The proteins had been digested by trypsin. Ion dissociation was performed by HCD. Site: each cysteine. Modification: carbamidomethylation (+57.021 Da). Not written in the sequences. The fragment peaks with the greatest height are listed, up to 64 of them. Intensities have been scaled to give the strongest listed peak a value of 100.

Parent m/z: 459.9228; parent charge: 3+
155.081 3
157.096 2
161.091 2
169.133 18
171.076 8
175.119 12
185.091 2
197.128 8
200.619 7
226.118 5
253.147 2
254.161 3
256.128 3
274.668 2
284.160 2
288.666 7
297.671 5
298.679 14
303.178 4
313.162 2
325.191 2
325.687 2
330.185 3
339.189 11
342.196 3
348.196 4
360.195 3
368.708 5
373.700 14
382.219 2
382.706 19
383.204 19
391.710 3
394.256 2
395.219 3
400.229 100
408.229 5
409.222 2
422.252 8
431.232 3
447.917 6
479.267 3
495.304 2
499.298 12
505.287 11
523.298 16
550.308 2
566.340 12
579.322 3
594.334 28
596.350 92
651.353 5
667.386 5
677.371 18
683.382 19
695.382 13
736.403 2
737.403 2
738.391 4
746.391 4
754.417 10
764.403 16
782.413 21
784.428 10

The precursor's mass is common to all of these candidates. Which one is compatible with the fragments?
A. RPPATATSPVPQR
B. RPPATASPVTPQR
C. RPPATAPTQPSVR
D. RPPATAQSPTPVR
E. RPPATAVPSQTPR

A, sequence RPPATATSPVPQR. Count of matched b and y ions: 19 for A, 10 for B, 7 for C, 7 for D and 7 for E.

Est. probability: 0.99
Fragment annotation:
int SP-CO: 157.096
int PV-CO: 169.133
y1: 175.119
int SP: 185.091
int PV: 197.128
y3(2+): 200.619
int PQ: 226.118
b5-H2O(2+): 253.147
b2: 254.161
int SPV: 284.160
b6-H2O(2+): 288.666
b6(2+): 297.671
y5(2+): 298.679
y2: 303.178
b7-H2O(2+): 339.189
y6(2+): 342.196
b7(2+): 348.196
y3-H2O: 382.219
b8-H2O(2+): 382.706
y3-NH3: 383.204
b8(2+): 391.710
a4: 394.256
y3: 400.229
b4: 422.252
b9-H2O(2+): 431.232
a5: 495.304
y4: 499.298
b5-H2O: 505.287
b5: 523.298
a6: 566.340
y5-NH3: 579.322
b6: 594.334
y5: 596.350
a7: 667.386
b7-H2O: 677.371
y6: 683.382
b7: 695.382
a8: 754.417
b8-H2O: 764.403
b8: 782.413
y7: 784.428